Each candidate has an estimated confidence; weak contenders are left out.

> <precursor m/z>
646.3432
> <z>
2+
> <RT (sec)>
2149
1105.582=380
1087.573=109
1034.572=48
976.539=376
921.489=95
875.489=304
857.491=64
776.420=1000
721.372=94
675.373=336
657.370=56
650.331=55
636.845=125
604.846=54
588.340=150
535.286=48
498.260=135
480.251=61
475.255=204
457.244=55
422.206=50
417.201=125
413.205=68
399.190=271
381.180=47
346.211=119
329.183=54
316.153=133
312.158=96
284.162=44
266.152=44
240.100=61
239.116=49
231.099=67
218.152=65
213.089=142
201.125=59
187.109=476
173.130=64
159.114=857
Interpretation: SVETVTSIEQAK
Probability: 0.99
Mods: none
Chemical formula: C54H94N14O22
Calculated mass: 1290.6667 Da
Matched intensity: 82%
Protein's organism: Homo sapiens
Precursor neutral mass: 1290.672 Da
Order not fixed by the main ion series: S1-V2, A11-K12
Explained peaks: {"y2 +AK": 218.152, "y3 +Q": 346.211, "y4 +E": 475.255, "y5 +I": 588.340, "y6 +S": 675.373, "y7 +T": 776.420, "y8 +V": 875.489, "y9 +T": 976.539, "y10 +E": 1105.582, "b2 +SV": 187.109, "b3 +E": 316.153, "b4 +T": 417.201, "y2-NH3": 201.125, "y3-NH3": 329.183, "y4-H2O": 457.244, "y10-H2O": 1087.573, "b4-H2O": 399.190, "b5-H2O": 498.260, "a2": 159.114, "int ET-H2O": 213.089, "int ET": 231.099}

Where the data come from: The sample material stems from Homo sapiens. Ion dissociation was performed by HCD.